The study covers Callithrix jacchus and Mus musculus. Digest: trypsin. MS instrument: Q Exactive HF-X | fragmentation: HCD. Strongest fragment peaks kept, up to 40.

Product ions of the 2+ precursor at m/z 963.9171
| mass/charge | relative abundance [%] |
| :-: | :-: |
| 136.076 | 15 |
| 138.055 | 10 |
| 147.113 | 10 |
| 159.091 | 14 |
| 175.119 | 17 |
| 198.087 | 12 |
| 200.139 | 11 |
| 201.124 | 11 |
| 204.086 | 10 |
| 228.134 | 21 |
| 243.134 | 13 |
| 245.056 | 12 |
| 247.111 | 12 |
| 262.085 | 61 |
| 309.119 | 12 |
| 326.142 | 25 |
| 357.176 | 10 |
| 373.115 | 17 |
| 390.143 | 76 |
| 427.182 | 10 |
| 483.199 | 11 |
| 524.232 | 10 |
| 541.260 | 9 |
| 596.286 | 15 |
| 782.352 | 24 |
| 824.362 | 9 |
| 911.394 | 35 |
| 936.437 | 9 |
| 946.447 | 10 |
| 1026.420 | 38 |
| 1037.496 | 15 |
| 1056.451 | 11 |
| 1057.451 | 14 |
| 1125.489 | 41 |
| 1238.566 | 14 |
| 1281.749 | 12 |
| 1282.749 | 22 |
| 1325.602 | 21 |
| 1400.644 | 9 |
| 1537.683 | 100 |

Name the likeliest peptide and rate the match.
M(ox)NQPDSIVDEGELC(cm)FR 99%

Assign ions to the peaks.
y1: 175.119
y3: 483.199
y4: 596.286
y6: 782.352
y7: 911.394
y8: 1026.420
y9: 1125.489
y10: 1238.566
y11: 1325.602
y13: 1537.683
b2: 262.085
b3: 390.143
y14-H2O^2+: 824.362
b2-CH4SO: 198.087
b2-NH3: 245.056
b3-NH3: 373.115
int. SI: 201.124
int. EL: 243.134

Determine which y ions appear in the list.
y1, y3, y4, y6, y7, y8, y9, y10, y11 and y13.

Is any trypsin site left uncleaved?
It has none.

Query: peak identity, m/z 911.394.
That's y7 at m/z 911.394, in other words the last 7 residues (EGELCFR), charge 1+.

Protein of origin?
Rab11 family-interacting protein 2 (RAB11FIP2, A0A5F4WLU0, Callithrix jacchus), residues 283 to 298.